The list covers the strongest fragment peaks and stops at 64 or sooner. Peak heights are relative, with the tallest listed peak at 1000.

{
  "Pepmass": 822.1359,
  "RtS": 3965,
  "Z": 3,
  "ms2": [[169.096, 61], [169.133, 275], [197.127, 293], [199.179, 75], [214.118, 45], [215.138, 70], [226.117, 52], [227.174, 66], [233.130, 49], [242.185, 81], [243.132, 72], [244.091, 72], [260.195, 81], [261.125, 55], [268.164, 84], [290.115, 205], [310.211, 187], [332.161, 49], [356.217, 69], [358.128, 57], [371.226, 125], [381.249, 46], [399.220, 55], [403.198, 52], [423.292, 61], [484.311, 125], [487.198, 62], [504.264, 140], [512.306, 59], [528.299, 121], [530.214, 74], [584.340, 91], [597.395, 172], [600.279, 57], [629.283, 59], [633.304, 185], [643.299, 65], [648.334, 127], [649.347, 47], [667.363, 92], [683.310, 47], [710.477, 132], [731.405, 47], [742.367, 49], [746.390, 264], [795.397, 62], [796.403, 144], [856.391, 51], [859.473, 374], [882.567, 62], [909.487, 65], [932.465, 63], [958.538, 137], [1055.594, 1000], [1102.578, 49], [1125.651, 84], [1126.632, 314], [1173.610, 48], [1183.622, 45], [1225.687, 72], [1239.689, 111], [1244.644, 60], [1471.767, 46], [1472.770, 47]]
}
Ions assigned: 260.195 y2 +LK; 504.264 y4 +DE; 633.304 y5 +E; 746.390 y6 +I; 859.473 y7 +L; 958.538 y8 +V; 1055.594 y9 +P; 528.299 y9++; 1126.632 y10 +A; 1225.687 y11 +V; 242.185 b2 +IK; 371.226 b3 +E; 484.311 b4 +L; 597.395 b5 +I; 710.477 b6 +I; 882.567 b8 +TA; 1125.651 b11 +GGE; 1239.689 b12 +N; 169.096 AP internal; 169.133 PV-CO internal; 197.127 PV internal; 199.179 LI-CO internal; 214.118 NV internal; 215.138 IT internal; 227.174 LI internal; 243.132 EL internal; 244.091 EN internal; 268.164 VAP internal; 310.211 PVL internal; 356.217 ELI internal; 381.249 APVL internal; 423.292 PVLI internal; 487.198 IEDE internal; 667.363 PVLIED internal
Best candidate: IKELIITAGGENVAPVLIEDELK
Confidence in the match: 99%
PTMs: none
Formula: C111H190N26O36
Calculated mass: 2463.3836 Da
Mass error: +0.9 ppm
Matched intensity: 72%
Protein: Long-chain acyl-CoA synthetase 4 (U5TS58)
Position in protein: 512-534
Organism: Phaeodactylum tricornutum
Observed mass: 2463.386 Da
Further peaks fit a co-eluting peptide: AAM(ox)LATTGFIVQAAGIHFPGM(ox)LSK, 3+, precursor 822.10. Ions: 290.115 b3; 403.198 b4; 648.334 y6; 932.465 y8; 1173.610 y11; 1244.644 y12; 1471.767 y14

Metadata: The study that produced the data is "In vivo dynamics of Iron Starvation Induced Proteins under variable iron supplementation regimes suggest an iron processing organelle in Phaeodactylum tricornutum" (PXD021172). Biological source: Phaeodactylum tricornutum. Experimental condition: material: cells. The proteins were cleaved with trypsin. The data come from Q Exactive Plus.